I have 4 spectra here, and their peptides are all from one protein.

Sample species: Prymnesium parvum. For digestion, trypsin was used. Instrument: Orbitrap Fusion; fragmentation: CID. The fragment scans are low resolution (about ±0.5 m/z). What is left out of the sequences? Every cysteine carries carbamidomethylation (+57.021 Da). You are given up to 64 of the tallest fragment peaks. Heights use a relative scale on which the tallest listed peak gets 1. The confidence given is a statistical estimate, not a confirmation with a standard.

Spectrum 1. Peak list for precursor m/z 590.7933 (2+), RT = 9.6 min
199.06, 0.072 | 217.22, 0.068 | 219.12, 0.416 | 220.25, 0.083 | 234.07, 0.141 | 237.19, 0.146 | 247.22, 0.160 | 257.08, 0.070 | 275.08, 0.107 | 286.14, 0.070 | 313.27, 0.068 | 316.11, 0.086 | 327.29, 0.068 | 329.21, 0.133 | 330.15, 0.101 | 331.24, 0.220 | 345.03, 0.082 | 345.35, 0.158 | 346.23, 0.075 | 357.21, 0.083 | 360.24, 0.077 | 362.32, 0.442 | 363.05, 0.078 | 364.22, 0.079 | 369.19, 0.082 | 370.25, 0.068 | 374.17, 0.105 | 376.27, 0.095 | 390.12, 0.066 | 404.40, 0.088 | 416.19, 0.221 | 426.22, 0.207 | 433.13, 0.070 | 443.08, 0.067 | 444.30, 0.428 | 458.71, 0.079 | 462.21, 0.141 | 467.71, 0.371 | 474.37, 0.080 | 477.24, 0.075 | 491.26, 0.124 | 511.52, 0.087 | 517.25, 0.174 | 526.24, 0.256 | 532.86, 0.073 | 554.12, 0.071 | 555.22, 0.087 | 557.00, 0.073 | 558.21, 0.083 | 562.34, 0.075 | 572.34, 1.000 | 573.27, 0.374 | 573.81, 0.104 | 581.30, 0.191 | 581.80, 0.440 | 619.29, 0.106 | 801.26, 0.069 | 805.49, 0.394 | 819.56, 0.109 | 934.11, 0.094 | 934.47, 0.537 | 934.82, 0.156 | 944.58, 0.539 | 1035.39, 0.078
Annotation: 275.08 -> y2 +QK, 362.32 -> y3 +S, 491.26 -> y4 +E, 619.29 -> y5 +K, 805.49 -> y7 +GE, 934.47 -> y8 +E, 467.71 -> y8^2, 517.25 -> y9^2 +V, 247.22 -> b2 +FV, 376.27 -> b3 +E, 433.13 -> b4 +G, 562.34 -> b5 +E, 819.56 -> b7 +KE, 345.35 -> y3-17, 474.37 -> y4-17, 219.12 -> a2, 581.80 -> parent-18^2
Suggested sequence: FVEGEKESQK, 0.99

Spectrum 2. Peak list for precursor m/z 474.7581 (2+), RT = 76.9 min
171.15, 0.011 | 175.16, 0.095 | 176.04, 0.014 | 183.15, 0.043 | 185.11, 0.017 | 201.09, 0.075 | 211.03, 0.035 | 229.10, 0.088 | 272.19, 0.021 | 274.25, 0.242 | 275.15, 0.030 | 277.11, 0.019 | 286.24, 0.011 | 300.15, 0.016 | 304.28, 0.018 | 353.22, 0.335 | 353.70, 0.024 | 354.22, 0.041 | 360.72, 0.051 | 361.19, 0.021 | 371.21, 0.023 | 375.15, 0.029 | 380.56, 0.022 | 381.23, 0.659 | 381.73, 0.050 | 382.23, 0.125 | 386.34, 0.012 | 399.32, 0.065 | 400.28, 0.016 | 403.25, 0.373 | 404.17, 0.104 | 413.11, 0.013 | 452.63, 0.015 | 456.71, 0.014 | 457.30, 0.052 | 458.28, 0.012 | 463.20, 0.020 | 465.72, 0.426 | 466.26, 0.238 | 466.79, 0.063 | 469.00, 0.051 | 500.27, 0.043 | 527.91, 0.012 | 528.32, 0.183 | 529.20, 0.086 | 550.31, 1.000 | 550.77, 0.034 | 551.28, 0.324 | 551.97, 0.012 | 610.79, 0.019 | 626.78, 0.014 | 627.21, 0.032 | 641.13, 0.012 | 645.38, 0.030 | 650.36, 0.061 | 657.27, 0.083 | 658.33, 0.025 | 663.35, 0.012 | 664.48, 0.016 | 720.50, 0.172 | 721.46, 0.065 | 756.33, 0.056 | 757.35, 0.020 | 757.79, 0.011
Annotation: 175.16 -> y1 +R, 274.25 -> y2 +V, 403.25 -> y3 +E, 550.31 -> y4 +F, 720.50 -> y6 +GL, 360.72 -> y6^2, 229.10 -> b2 +EV, 399.32 -> b4 +GL, 645.38 -> y5-18, 381.23 -> b4-18, 528.32 -> b5-18, 657.27 -> b6-18, 756.33 -> b7-18, 201.09 -> a2, 465.72 -> parent-18^2, 400.28 -> b4 isotope, 404.17 -> y3 isotope, 529.20 -> b5-18 isotope, 658.33 -> b6-18 isotope, 721.46 -> y6 isotope, 757.35 -> b7-18 isotope
Suggested sequence: EVGLFEVR, 0.99

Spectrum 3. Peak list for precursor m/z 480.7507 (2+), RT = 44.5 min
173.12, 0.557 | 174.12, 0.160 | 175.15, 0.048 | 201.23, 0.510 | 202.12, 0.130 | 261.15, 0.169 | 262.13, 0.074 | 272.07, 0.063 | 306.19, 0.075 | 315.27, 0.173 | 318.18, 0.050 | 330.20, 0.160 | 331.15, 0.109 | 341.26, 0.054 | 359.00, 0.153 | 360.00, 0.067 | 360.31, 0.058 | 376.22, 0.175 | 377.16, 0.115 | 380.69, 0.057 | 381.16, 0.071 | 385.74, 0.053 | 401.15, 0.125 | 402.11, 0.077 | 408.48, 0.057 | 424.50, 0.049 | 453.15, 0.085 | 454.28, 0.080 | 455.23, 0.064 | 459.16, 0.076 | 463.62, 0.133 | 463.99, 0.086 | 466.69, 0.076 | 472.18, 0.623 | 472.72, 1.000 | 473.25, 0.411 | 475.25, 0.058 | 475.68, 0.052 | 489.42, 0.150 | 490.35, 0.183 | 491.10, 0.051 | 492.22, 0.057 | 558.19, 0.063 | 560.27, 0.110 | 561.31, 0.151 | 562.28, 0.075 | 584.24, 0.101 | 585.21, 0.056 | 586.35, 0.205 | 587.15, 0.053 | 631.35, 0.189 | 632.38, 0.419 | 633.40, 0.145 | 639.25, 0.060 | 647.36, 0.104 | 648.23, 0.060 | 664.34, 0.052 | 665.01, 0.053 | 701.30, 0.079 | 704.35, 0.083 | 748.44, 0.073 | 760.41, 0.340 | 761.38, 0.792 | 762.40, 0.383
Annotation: 261.15 -> y2 +NK, 376.22 -> y3 +D, 489.42 -> y4 +L, 560.27 -> y5 +A, 631.35 -> y6 +A, 760.41 -> y7 +E, 201.23 -> b2 +SL, 330.20 -> b3 +E, 401.15 -> b4 +A, 173.12 -> a2, 472.72 -> parent-17^2
Suggested sequence: SLEAALDNK, 0.99

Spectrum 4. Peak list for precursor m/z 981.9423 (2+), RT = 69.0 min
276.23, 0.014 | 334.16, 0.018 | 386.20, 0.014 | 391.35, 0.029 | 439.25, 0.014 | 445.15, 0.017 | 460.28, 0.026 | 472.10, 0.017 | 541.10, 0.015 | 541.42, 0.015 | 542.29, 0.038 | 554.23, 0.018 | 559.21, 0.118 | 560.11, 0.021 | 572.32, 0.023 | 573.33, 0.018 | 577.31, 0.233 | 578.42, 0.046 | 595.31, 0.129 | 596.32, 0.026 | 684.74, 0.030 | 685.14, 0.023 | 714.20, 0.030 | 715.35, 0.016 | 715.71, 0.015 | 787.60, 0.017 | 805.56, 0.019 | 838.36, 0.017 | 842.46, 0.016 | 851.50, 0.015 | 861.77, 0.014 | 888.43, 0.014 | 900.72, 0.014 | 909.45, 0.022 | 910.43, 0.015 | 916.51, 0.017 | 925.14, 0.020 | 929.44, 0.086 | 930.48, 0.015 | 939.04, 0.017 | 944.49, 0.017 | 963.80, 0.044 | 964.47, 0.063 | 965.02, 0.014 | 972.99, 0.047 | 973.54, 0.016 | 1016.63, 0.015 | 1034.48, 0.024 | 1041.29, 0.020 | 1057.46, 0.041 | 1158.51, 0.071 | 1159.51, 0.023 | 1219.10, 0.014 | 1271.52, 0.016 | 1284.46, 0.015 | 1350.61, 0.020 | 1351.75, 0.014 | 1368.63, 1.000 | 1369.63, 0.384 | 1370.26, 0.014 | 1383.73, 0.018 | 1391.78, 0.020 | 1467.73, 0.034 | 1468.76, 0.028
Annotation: 276.23 -> y2 +TR, 391.35 -> y3 +D, 714.20 -> y5 +CY, 929.44 -> y7 +SQ, 1057.46 -> y8 +Q, 1158.51 -> y9 +T, 1368.63 -> y11 +PL, 684.74 -> y11^2, 1467.73 -> y12 +V, 595.31 -> b6, 1034.48 -> b10, 577.31 -> b6-18, 1391.78 -> b13-18, 972.99 -> parent-18^2, 578.42 -> b6-18 isotope, 596.32 -> b6 isotope, 715.35 -> y5 isotope, 930.48 -> y7 isotope, 1159.51 -> y9 isotope, 1369.63 -> y11 isotope, 1468.76 -> y12 isotope
Suggested sequence: GSSYTVPLTQSQCYDTR, 0.99

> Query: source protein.
Uncharacterized protein (AB1Y20_023197, A0AB34JER7).

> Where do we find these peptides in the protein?
FVEGEKESQK (336-345), GSSYTVPLTQSQCYDTR (380-396), SLEAALDNK (808-816), EVGLFEVR (851-858).

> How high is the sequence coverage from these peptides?
Residue count: 44 covered of 1416 total (3%).